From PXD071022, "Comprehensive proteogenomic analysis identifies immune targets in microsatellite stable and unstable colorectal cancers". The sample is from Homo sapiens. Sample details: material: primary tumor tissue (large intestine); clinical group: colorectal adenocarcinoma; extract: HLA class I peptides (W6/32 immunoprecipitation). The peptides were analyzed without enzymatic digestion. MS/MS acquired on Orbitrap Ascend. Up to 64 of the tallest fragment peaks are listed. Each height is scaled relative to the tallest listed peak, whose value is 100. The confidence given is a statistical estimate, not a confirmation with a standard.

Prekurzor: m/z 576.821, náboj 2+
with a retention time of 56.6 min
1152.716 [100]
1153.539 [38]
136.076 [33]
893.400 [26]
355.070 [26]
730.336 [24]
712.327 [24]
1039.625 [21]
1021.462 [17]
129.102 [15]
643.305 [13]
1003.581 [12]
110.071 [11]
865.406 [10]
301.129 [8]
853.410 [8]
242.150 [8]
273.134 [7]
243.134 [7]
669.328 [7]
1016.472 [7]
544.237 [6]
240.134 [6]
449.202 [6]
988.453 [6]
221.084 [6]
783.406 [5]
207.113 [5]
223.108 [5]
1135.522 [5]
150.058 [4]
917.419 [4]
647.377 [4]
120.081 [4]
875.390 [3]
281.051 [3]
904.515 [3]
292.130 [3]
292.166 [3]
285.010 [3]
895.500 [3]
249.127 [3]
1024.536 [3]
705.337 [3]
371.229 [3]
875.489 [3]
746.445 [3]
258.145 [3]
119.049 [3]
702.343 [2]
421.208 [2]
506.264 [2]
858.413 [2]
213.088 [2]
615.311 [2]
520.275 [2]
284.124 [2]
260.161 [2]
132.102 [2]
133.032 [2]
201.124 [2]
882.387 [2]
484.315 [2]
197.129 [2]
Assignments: 150.06 y1 +M, 249.13 y2 +V, 506.26 y4 +KE, 669.33 y5 +Y, 895.50 y7 +LI, 1024.54 y8 +E, 258.15 b2 +KE, 371.23 b3 +L, 484.32 b4 +I, 647.38 b5 +Y, 904.52 b7 +KE, 1003.58 b8 +V, 240.13 b2-18, 136.08 Imm-Y
Candidates, best first:
#1 KELIYKEVM (confident, 99%)
Monoisotopic mass: 1151.6260 Da
Bonds covered: 7 of 8
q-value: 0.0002